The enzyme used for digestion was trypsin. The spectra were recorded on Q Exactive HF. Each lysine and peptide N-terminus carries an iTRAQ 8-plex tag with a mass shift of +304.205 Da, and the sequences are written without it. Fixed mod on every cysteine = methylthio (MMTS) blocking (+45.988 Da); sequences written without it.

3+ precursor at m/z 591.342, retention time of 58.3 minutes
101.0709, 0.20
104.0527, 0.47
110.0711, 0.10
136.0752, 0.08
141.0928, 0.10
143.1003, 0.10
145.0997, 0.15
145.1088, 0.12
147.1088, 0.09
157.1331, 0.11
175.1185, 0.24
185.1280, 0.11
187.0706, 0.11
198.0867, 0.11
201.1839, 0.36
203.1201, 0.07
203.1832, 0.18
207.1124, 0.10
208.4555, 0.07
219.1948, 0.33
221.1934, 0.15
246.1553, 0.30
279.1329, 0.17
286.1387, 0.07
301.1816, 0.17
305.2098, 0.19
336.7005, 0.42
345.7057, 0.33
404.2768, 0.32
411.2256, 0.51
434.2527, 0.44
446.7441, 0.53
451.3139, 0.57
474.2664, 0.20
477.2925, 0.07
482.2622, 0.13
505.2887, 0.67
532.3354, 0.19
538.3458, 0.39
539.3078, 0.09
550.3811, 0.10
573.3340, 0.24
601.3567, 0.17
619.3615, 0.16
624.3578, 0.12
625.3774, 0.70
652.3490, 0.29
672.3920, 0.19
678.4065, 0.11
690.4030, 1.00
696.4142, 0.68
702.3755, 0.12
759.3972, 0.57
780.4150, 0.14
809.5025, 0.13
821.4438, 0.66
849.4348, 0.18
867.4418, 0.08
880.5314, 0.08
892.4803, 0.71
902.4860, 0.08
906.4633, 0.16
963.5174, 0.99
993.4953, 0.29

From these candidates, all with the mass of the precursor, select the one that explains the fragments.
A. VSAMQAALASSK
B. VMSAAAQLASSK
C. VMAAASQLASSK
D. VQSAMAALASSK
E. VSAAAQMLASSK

Pick D, VQSAMAALASSK.

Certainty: 0.99
Assigned peaks: 451.31 is y1; 538.35 is y2; 625.38 is y3; 696.41 is y4; 809.50 is y5; 880.53 is y6; 404.28 is b1; 532.34 is b2; 619.36 is b3; 690.40 is b4; 821.44 is b5; 892.48 is b6; 963.52 is b7; 678.41 is y4-18; 601.36 is b3-18; 672.39 is b4-18; 157.13 is int. AL-28; 185.13 is int. AL; 101.07 is imm Q; 104.05 is imm M; 305.21 is tag ion
Further peaks fit a co-eluting peptide: EAFQSFGEVVEAR (3+, m/z 591.64): 175.12 is y1; 246.16 is y2; 474.27 is y4; 505.29 is b2; 573.33 is y5; 702.38 is y6; 759.40 is y7; 780.42 is b4; 867.44 is b5; 906.46 is y8; 993.50 is y9